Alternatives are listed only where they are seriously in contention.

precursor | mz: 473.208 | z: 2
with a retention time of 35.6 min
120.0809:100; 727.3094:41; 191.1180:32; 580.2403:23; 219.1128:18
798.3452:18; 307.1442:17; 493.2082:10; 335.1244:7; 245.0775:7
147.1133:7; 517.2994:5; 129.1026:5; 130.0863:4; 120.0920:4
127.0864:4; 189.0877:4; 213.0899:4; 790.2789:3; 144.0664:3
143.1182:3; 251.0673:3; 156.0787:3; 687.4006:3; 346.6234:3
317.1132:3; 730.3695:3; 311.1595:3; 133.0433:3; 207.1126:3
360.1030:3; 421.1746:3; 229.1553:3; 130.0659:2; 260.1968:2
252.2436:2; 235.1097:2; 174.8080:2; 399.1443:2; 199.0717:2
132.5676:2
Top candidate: FAFSGEC(+57.02)K (0.99)
Modifications: carbamidomethylation on C7; Formula: C42H60N10O13S; Backbone bonds with an ion: 6 of 7; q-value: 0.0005; Protein's organism: Aspergillus oryzae; Neutral mass: 944.401 Da; Order not fixed by the main ion series: G5-E6
Marked peaks: 147.1133 y1 | 307.1442 y2 | 493.2082 y4 | 580.2403 y5 | 727.3094 y6 | 798.3452 y7 | 219.1128 b2 | 129.1026 y1-H2O | 130.0863 y1-NH3 | 191.1180 a2 | 207.1126 FS-CO internal | 235.1097 FS internal | 421.1746 FSGE internal | 120.0809 imm. F | 133.0433 imm. C(cam)

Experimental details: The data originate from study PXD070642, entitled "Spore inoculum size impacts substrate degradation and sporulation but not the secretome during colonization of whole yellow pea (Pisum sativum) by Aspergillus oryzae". Species listed for the study: Lathyrus oleraceus and Aspergillus oryzae RIB40. Recorded for this sample: material: aqueous extract of colonized pea; time: 7 days; medium: whole yellow pea (solid-state fermentation). Digestion of the proteins employed trypsin. Mass spectrometer used: Orbitrap Exploris 480.